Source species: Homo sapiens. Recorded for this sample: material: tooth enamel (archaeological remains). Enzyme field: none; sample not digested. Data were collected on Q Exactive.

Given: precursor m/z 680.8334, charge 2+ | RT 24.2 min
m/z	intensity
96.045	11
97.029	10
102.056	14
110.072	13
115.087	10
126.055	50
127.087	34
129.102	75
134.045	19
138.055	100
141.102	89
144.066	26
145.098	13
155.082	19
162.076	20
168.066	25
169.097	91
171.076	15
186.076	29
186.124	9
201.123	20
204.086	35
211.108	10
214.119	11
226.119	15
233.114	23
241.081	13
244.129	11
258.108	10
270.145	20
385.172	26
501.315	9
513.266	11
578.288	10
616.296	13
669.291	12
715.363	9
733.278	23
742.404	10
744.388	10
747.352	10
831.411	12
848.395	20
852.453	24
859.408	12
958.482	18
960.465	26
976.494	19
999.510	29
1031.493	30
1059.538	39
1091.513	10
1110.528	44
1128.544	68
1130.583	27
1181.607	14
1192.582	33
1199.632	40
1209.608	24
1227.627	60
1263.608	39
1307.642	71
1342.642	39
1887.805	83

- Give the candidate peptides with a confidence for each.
  PATDKTKQEEVD, firm

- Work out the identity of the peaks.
  102.056 (imm(E)), 134.045 (y1), 141.102 (a2), 169.097 (b2), 233.114 (y2), 270.145 (b3), 385.172 (b4), 513.266 (b5), 742.404 (b7), 747.352 (y6), 848.395 (y7), 852.453 (b8-H2O), 958.482 (y8-H2O), 976.494 (y8), 999.510 (b9), 1091.513 (y9), 1128.544 (b10), 1192.582 (y10), 1199.632 (a11), 1209.608 (b11-H2O), 1227.627 (b11), 1263.608 (y11)

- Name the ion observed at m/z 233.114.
  m/z 233.114: y2, the last 2 residues (VD), charge 1+.

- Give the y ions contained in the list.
  y1, y2, y6, y7, y8, y9, y10 and y11.

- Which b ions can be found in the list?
  b2, b3, b4, b5, b7, b9, b10 and b11.

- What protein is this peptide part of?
  Amelogenin, Y isoform (AMELY, Q99218), residues 195 to 206.